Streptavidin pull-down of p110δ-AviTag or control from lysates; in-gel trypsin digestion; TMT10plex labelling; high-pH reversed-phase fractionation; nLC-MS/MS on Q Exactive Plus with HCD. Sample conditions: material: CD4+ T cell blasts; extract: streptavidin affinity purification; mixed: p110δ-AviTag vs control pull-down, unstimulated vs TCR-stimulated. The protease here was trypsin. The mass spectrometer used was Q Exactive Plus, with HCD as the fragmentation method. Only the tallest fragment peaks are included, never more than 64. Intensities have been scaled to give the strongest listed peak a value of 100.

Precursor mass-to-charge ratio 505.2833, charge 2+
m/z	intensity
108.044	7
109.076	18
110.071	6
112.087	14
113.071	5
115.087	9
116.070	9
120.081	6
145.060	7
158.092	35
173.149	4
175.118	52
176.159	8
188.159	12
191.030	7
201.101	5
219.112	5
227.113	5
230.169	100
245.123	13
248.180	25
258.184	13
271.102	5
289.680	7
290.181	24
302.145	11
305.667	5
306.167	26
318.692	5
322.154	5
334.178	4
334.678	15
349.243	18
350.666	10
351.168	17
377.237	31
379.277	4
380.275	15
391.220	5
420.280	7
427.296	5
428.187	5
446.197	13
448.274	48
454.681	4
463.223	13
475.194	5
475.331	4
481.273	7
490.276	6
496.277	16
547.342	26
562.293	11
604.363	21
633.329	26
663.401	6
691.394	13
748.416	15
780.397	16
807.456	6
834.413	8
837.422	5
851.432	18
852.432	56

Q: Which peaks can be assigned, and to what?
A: 112.087 immonium R-NH3 | 120.081 immonium F | 145.060 internal GS | 158.092 y1-NH3 | 175.118 y1 | 230.169 cleaved tag | 245.123 y2-NH3 | 302.145 y3-NH3 | 349.243 a1 | 377.237 b1 | 420.280 a2 | 446.197 y5-NH3 | 448.274 b2 | 463.223 y5 | 496.277 p-H2O++ | 547.342 b3 | 562.293 y6 | 604.363 b4 | 633.329 y7 | 663.401 a5 | 691.394 b5 | 748.416 b6

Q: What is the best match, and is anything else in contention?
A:
1) [TMT6plex]-FAVGSGSR, probability 99%

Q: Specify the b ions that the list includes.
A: b1, b2, b3, b4, b5 and b6.

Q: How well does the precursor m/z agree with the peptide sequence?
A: The expected m/z is 505.2850, making the error -3.5 ppm.

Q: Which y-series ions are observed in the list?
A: y1, y5, y6 and y7.

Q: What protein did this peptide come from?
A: Actin-related protein 2/3 complex subunit 1B (Arpc1b, Q9WV32), residues 111 to 118 (not unique: other genes encoding it, 1).